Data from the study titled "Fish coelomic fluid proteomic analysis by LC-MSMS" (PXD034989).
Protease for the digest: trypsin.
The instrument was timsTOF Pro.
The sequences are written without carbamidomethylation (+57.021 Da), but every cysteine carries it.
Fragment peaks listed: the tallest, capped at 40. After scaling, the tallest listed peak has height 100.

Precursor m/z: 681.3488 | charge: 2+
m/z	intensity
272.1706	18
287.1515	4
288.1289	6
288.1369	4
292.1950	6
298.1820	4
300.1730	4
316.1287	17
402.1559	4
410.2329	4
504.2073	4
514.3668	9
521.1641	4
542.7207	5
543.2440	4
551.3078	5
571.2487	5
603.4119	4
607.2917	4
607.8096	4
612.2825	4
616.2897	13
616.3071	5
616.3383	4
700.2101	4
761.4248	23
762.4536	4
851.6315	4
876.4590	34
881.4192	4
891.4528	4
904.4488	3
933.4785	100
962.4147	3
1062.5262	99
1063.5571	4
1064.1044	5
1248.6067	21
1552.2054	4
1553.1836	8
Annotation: 514.3668 [y4]; 761.4248 [y6]; 876.4590 [y7]; 933.4785 [y8]; 1062.5262 [y9]; 1248.6067 [y10]; 300.1730 [b2]; 292.1950 [y5-H2O++]; 616.2897 [y10-NH3++]; 272.1706 [a2]; 316.1287 [internal WE]
Sequence: LWEGDCSLILR (confidence 0.99)
Modified residues: only the fixed ones
Theoretical neutral mass: 1360.6809 Da
Error: +1.6 ppm
Share of listed intensity explained: 74%
Cleavages seen: 6 of 10
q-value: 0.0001